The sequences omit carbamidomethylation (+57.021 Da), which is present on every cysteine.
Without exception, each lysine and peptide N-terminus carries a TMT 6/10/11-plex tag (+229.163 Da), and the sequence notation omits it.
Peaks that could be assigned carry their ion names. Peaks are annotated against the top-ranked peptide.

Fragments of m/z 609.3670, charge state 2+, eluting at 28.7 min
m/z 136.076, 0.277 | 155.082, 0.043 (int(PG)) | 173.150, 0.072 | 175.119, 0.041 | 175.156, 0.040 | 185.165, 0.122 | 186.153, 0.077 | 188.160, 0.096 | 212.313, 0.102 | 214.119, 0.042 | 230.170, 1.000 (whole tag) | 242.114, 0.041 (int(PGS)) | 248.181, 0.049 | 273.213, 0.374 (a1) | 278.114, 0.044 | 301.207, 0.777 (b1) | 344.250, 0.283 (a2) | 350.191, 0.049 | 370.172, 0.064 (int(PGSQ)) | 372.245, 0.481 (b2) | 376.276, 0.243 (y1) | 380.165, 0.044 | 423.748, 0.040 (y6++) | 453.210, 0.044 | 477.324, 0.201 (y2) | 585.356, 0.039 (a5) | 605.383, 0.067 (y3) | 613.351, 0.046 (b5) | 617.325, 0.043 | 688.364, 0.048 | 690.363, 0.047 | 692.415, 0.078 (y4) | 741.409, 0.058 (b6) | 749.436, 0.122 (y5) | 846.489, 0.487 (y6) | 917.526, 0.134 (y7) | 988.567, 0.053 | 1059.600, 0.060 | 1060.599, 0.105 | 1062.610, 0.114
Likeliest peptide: AAPGSQTK
Reliability: 0.99
Chemical formula: C47[13C]8H94N12[15N]2O16; Calculated mass: 1216.7181 Da; Mass error: +1.1 ppm; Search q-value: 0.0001; Protein: Craniofacial development protein 1 (Cfdp1, O88271); Protein positions: 123-130; Organism: Mus musculus; Measured neutral mass: 1216.719 Da

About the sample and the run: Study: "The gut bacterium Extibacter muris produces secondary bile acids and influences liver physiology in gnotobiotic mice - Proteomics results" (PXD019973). The sample comes from Mus musculus. Sample details: material: liver. The enzyme used for digestion was trypsin. Acquired on Q Exactive HF.